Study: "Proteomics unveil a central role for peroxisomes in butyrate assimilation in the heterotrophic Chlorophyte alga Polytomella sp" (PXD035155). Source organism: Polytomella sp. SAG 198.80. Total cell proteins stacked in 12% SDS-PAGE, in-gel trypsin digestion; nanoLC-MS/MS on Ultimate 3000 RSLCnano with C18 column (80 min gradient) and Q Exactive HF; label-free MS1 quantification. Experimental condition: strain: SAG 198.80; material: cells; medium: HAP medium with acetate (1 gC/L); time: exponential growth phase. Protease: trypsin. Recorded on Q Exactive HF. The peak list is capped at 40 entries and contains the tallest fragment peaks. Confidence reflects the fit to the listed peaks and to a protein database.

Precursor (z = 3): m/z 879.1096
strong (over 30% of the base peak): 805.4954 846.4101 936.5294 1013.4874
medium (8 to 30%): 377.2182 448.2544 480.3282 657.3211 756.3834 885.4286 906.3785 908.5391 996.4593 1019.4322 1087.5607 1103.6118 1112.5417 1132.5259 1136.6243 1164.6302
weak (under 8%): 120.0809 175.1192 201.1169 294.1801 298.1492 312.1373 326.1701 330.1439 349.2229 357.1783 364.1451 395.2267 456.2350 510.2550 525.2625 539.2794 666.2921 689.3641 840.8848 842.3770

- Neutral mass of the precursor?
  The calculation (m/z − 1.00728) × 3 returns 2634.307 Da.

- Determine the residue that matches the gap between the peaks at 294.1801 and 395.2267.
  The residue mass of threonine (T) is 101.0477, which matches the gap of 101.0466.

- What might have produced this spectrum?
  RPLIPLDMPMTEEVQEVFDTFK, probability 0.99

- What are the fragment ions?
  120.0809 = Imm-F | 175.1192 = b3-H2O++ | 294.1801 = y2+ | 312.1373 = int(PMT-H2O) | 326.1701 = int(PLD) | 330.1439 = int(PMT) | 357.1783 = int(EVQ) | 377.2182 = y3-H2O+ | 395.2267 = y3+ | 480.3282 = b4+ | 510.2550 = y4+ | 657.3211 = y5+ | 756.3834 = y6+ | 805.4954 = b7+ | 885.4286 = y7+ | 908.5391 = a8+ | 936.5294 = b8+ | 996.4593 = y8-NH3+ | 1013.4874 = y8+ | 1112.5417 = y9+ | 1136.6243 = a10+ | 1164.6302 = b10+

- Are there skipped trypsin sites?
  No site was missed.

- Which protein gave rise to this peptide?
  Phosphoenolpyruvate carboxylase (PPAR00522_LOCUS12890, A0A7S0V0R6, Polytomella parva), residues 190 to 211.

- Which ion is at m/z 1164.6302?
  The ion at m/z 1164.6302 is b10+, corresponding to the first 10 residues (RPLIPLDMPM), charge 1+.

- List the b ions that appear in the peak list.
  b4, b7, b8 and b10.